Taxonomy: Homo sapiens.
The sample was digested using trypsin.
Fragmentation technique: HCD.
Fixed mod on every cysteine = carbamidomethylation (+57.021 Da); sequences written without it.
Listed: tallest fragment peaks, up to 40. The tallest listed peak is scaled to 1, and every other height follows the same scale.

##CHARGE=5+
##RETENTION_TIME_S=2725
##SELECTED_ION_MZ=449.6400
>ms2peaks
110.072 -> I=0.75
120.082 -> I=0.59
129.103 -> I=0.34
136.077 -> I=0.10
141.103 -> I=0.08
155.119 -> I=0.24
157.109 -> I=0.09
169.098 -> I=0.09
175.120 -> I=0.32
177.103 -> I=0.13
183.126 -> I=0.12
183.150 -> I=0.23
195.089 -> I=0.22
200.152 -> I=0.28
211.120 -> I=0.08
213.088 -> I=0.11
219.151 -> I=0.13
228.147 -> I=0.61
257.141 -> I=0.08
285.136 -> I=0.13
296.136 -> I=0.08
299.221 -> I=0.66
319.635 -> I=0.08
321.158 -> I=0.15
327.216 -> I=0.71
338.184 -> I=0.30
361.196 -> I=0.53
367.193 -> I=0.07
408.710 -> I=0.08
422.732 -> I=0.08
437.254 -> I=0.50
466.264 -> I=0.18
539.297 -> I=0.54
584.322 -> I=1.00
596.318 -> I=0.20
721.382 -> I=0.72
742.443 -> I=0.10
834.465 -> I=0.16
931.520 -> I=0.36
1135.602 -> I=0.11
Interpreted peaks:
  175.120 y(1)
  338.184 y(2)
  437.254 y(3)
  584.322 y(4)
  721.382 y(5)
  361.196 y(5)^2
  834.465 y(6)
  931.520 y(7)
  466.264 y(7)^2
  1135.602 y(9)
  228.147 b(2)
  327.216 b(3)
  539.297 b(5)
  596.318 b(6)
  367.193 b(7)^2
  157.109 y(1)-H2O
  321.158 y(2)-NH3
  211.120 b(2)-NH3
  408.710 b(8)-H2O^2
  200.152 a(2)
  299.221 a(3)
  195.089 int. GH
  213.088 int. PD
  257.141 int. HF-CO
  285.136 int. HF
  296.136 int. GHT
  110.072 immonium H
  120.082 immonium F
  136.077 immonium Y
Peptide: RAVPDGHTFKGFPIHFVYR
Certainty: very likely, 90%
Theoretical neutral mass: 2243.1752 Da
Precursor mass error: -5.2 ppm
Share of listed intensity explained: 86%
Neutral mass: 2243.164 Da